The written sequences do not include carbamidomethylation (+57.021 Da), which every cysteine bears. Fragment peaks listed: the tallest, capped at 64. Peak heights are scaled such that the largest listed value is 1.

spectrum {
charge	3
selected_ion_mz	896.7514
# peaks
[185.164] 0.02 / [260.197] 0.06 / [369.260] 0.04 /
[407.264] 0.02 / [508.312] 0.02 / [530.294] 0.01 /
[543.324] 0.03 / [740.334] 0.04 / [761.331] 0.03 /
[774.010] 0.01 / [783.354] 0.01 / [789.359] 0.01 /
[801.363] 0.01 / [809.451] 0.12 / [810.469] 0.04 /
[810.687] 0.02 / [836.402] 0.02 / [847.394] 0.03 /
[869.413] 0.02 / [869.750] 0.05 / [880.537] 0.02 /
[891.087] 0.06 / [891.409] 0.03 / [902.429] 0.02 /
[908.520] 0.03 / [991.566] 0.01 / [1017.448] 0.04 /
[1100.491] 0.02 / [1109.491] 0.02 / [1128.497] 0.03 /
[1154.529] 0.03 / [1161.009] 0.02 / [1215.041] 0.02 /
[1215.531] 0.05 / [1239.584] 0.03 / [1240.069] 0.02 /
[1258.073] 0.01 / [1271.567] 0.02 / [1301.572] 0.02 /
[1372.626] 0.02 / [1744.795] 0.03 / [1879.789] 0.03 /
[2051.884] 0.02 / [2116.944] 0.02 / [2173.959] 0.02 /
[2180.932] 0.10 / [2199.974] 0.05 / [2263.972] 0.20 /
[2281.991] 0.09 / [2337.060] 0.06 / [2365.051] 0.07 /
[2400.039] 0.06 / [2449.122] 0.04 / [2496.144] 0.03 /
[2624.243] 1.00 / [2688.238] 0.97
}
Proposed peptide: LVRPEVDVM(ox)CTAFHDNEETFLK + a sodium ion in place of a proton (+21.982 Da) (site open)
Estimated confidence: 90%
Source protein: Albumin (ALB, P02768)
Protein's organism: Homo sapiens
Observed mass: 2687.232 Da
Peak annotations:
260.20 → y2
407.26 → y3
508.31 → y4
1017.45 → y8
1301.57 → y10
1372.63 → y11
1879.79 → y15
369.26 → b3
809.45 → b7
908.52 → b8
836.40 → b14++
2051.88 → b17
2180.93 → b18
2281.99 → b19
1271.57 → b21++
2116.94 → b18-CH4SO
2263.97 → b19-H2O
2365.05 → b20-CH4SO
185.16 → a2
2688.24 → precursor

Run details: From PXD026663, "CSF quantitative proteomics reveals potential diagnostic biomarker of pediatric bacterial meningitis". The sample analysed here came from Homo sapiens. The sample: material: cerebrospinal fluid. Cleavage enzyme: trypsin. What were the spectra measured on? Q Exactive. The software merged each recognised isotope cluster into one peak at charge 1.